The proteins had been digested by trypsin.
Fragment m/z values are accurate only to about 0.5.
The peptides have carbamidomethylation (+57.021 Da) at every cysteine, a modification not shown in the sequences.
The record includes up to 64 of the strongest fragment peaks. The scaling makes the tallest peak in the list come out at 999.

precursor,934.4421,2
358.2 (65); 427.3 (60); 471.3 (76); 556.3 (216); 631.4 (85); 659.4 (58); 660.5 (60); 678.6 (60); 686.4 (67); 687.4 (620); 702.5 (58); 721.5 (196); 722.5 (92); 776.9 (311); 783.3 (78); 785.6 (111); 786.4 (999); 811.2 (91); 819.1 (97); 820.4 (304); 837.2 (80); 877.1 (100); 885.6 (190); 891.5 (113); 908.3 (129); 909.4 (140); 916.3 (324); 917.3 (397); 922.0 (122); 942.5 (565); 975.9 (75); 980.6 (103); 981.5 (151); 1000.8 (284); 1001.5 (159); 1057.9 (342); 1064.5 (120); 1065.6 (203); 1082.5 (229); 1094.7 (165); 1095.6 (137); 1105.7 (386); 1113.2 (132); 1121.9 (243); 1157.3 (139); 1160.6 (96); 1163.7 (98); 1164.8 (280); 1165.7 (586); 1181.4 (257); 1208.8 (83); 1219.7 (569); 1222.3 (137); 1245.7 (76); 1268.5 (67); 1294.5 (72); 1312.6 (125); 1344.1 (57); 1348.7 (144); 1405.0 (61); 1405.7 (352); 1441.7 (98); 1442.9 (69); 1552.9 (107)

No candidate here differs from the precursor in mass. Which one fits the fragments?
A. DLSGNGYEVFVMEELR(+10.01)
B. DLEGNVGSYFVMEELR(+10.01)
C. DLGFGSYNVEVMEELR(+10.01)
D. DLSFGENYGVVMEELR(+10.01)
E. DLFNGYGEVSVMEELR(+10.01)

Chosen: D (DLSFGENYGVVMEELR(+10.01)).

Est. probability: 99%
Peak assignments:
* 427.3 = y3 +ELR(+10.01)
* 556.3 = y4 +E
* 687.4 = y5 +M
* 786.4 = y6 +V
* 885.6 = y7 +V
* 942.5 = y8 +G
* 1105.7 = y9 +Y
* 1219.7 = y10 +N
* 1348.7 = y11 +E
* 1405.7 = y12 +G
* 1552.9 = y13 +F
* 776.9 = y13++
* 820.4 = y14++ +S
* 877.1 = y15++ +L
* 1082.5 = b10
* 1312.6 = b12 +VM
* 1441.7 = b13 +E
* 631.4 = b6-H2O
* 908.3 = b8-H2O
* 909.4 = b8-NH3
* 1064.5 = b10-H2O
* 1294.5 = b12-H2O
* 1442.9 = b13 13C